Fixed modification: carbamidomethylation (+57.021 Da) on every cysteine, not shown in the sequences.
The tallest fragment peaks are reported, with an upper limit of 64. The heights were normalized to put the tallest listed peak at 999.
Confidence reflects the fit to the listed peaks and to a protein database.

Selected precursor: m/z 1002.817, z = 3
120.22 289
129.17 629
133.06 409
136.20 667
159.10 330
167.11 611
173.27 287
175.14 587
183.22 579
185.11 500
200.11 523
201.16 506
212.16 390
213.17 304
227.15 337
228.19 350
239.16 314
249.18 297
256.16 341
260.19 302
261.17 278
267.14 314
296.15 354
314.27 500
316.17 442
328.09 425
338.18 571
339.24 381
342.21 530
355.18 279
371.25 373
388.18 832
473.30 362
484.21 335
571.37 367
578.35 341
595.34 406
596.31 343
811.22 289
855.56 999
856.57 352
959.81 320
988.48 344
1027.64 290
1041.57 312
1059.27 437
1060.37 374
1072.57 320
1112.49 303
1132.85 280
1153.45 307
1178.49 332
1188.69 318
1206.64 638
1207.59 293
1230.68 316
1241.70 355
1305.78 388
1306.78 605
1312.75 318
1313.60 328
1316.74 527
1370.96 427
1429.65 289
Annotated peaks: 175.14 = y_1 +R | 595.34 = y_5 | 855.56 = y_7 +PY | 1041.57 = y_9 +SV | 1112.49 = y_10 +A | 1312.75 = y_12 +SL | 1132.85 = y_21^2+ | 1241.70 = y_23^2+ +AF | 1370.96 = y_25^2+ +EE | 267.14 = b_2 +HE | 249.18 = b_2-H2O | 239.16 = a_2 | 120.22 = imm F | 136.20 = imm Y | 856.57 = y_7 isotope
Proposed peptide: HEEEAFTAFTPAPEDSLASVPYPPLLR plus a sodium ion in place of a proton (+21.982 Da), site not determined (0.90)
Protein: Small ribosomal subunit protein mS34 (MRPS34, P82930) | Location: 145-171 | Protein's organism: Homo sapiens

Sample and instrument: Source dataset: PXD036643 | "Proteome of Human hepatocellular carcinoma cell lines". The sample was sourced from Homo sapiens. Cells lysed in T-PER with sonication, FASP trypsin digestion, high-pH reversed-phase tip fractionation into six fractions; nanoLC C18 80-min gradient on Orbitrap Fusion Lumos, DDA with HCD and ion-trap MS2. The sample: run type: fraction series; strain: HCCLM3; material: cultured cells; health: hepatocellular carcinoma; medium: DMEM with 10% fetal bovine serum; extract: whole-cell lysate tryptic peptides, high-pH reversed-phase fractionated; fraction: 5. Cleaved with trypsin. Fragmentation technique: HCD. MS2 resolution: low (0.5 m/z tolerance).